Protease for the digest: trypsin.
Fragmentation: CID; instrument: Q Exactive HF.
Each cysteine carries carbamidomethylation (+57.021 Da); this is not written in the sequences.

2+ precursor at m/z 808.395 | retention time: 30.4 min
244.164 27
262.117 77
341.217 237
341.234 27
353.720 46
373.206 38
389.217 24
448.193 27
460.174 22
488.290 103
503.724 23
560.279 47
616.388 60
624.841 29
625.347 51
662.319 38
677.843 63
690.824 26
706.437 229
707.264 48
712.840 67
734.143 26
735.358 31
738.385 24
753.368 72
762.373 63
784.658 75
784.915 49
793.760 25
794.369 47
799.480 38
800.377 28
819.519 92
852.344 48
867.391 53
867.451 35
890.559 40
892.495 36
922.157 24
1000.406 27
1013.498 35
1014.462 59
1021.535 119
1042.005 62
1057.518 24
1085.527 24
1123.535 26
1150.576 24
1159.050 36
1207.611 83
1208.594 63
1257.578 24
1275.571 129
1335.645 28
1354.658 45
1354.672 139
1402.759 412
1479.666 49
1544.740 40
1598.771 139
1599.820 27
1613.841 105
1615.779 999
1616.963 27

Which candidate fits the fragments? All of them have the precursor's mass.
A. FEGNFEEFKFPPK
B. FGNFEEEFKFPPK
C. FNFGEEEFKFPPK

FNFGEEEFKFPPK, option C.

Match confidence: confident
Ions assigned: y2 at 244.164 | b2 at 262.117 | y3 at 341.217 | b4-H2O at 448.193 | y4 at 488.290 | y5 at 616.388 | y11²⁺ at 677.843 | b6-NH3 at 707.264 | y7 at 892.495 | b8 at 1000.406 | y8 at 1021.535 | y9 at 1150.576 | y10 at 1207.611 | b10-H2O at 1257.578 | b10 at 1275.571 | y11 at 1354.672 | p at 1615.779